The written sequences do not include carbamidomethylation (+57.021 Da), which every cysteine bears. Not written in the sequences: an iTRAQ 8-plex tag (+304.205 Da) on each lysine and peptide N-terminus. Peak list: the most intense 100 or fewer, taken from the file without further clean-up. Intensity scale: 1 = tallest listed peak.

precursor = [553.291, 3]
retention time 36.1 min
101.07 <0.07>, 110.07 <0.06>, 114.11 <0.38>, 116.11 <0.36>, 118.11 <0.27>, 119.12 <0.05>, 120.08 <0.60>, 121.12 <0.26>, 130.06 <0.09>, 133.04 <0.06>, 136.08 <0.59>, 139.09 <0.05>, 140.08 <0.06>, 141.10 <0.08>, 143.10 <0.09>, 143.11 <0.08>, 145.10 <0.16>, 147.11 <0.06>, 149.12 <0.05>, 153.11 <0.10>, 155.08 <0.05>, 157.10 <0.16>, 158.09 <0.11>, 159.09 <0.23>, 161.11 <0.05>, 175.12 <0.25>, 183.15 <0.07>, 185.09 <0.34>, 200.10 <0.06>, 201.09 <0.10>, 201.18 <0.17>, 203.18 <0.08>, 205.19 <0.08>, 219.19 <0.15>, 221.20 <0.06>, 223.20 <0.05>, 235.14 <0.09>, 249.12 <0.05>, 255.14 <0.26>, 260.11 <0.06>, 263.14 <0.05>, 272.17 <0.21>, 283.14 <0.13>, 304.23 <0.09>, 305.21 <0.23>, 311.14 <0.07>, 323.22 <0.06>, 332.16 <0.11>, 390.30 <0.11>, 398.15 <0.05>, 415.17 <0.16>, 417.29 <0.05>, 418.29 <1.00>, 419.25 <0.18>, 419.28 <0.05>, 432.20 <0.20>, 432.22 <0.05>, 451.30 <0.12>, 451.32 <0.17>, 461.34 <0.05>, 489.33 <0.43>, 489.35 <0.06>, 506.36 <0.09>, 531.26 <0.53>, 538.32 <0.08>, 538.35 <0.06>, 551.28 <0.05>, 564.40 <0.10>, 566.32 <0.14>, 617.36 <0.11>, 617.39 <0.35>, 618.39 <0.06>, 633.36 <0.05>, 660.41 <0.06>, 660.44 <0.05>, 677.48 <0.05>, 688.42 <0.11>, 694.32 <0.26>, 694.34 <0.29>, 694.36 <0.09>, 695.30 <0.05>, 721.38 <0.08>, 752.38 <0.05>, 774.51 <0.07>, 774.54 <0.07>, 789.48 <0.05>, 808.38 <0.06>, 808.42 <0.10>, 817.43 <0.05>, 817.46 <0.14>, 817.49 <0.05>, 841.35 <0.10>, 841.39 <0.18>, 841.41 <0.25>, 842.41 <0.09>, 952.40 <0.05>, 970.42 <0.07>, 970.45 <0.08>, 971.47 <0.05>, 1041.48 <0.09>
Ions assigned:
mz,ion
101.07,imm Q
114.11,reporter ion
116.11,reporter ion
118.11,reporter ion
119.12,reporter ion
121.12,reporter ion
133.04,imm C(cam)
136.08,imm Y
158.09,y1-17
175.12,y1
200.10,AQ internal
201.09,AE internal
235.14,YV-28 internal
255.14,y2-17
263.14,YV internal
272.17,y2
283.14,FY-28 internal
305.21,cleaved tag
311.14,FY internal
390.30,a1
415.17,y3-17
418.29,b1
432.20,y3
461.34,a2
489.33,b2
531.26,y4
617.39,b3
688.42,b4
694.34,y5
817.46,b5
841.41,y6
970.45,y7
1041.48,y8
Peptide candidates:
#1 LAQAEFYVCPR - confident
Chemical formula: C68[13C]7H116N19[15N]O20S
Neutral mass: 1656.851 Da
Residues whose order the peaks leave open: none

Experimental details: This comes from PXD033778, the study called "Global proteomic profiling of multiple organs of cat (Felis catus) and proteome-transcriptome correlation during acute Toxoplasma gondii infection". This sample is of Felis catus origin. Sample conditions: time: 7 days post-infection. The peptides come from proteins digested with trypsin. The instrument used was TripleTOF 5600.